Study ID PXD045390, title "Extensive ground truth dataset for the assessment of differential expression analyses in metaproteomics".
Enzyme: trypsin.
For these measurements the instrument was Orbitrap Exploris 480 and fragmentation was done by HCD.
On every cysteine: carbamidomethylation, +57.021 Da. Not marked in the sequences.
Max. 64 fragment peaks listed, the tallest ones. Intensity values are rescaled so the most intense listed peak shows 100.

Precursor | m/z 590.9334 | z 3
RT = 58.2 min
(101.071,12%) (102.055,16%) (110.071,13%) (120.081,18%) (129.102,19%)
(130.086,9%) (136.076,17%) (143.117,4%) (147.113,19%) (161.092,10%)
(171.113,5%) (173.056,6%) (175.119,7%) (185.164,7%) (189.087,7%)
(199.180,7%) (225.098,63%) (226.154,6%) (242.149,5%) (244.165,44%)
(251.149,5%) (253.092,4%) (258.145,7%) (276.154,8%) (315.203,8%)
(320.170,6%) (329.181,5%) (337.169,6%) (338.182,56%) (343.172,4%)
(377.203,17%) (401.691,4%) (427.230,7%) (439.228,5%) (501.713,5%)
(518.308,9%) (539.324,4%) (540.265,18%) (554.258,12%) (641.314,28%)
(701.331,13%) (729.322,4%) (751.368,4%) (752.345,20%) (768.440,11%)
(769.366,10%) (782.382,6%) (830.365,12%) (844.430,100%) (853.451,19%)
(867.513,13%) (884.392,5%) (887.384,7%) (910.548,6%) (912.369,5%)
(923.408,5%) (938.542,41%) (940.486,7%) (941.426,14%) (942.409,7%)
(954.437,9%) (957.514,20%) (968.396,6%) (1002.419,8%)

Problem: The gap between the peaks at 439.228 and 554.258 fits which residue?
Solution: The difference is 115.030, which corresponds to aspartate (D), residue mass 115.027.

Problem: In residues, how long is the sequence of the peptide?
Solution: 15 amino acid residues.

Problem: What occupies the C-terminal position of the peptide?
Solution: K = lysine.

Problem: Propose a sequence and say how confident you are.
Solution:
#1 TSLHDFEGDQTYTEK (almost certain, 99%)

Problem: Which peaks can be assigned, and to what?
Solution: y1+ +K (147.113); y2+ +E (276.154); y3+ +T (377.203); y4+ +Y (540.265); y5+ +T (641.314); y6+ +Q (769.366); y7+ +D (884.392); y8+ +G (941.426); b2+ +TS (189.087); b4+ +LH (439.228); b5+ +D (554.258); b6+ +F (701.331); b7+ +E (830.365); b8+ +G (887.384); b9+ +D (1002.419); b9++ (501.713); y1-H2O+ (129.102); y1-NH3+ (130.086); y2-H2O+ (258.145); y6-H2O+ (751.368); y6-NH3+ (752.345); y8-H2O+ (923.408); a2+ (161.092); internal SLH-H2O (320.170); internal SLH (338.182); Imm-Q (101.071); Imm-E (102.055); Imm-H (110.071); Imm-F (120.081); Imm-Y (136.076)
Looks chimeric with: RADQLLAVAPK [z=2] - y2+ (244.165); y3+ (315.203); b3+ (343.172); b7+ (768.440); b9+ (938.542)